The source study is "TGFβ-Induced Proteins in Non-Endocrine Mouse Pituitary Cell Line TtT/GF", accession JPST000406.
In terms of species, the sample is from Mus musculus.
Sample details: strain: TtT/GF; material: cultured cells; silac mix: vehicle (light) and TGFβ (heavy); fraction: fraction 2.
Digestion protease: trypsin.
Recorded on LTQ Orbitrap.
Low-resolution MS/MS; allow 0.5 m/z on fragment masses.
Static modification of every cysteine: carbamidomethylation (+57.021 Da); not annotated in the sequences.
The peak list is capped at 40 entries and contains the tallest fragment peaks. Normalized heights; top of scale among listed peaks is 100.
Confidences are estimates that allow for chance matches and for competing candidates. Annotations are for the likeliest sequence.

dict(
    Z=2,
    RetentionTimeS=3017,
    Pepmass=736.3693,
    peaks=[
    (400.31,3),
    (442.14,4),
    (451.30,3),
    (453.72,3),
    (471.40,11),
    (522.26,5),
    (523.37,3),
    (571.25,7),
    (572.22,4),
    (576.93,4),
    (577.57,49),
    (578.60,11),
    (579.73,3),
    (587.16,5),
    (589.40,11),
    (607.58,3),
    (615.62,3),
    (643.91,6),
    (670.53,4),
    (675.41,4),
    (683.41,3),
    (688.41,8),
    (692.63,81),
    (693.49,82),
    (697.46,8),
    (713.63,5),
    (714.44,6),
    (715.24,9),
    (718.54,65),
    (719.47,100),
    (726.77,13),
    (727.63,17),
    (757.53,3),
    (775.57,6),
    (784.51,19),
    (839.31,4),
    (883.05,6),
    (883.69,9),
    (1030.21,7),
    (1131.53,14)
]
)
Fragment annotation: 784.51 (y7) | 727.63 (p-H2O++) | 1131.53 (y10) | 589.40 (b6) | 883.69 (y8) | 688.41 (b7) | 697.46 (y6) | 571.25 (b6-H2O) | 775.57 (b8) | 670.53 (b7-H2O) | 757.53 (b8-H2O)
Assignment: GLAVTFVSDENDAK[+6.0201], probability 99%
Modifications: a heavy SILAC label on K14
Molecular formula: C57[13C]6H100N16O24
Monoisotopic mass: 1470.7298 Da
Matched intensity: 17%
Cleavages seen: 4 of 13
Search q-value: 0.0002
Source protein: ATP-dependent RNA helicase DDX39A (Ddx39a, Q8VDW0)
Location: 384-397
Species: Mus musculus
Residues whose order the peaks leave open: G1-V4, T5-F6, D9-K14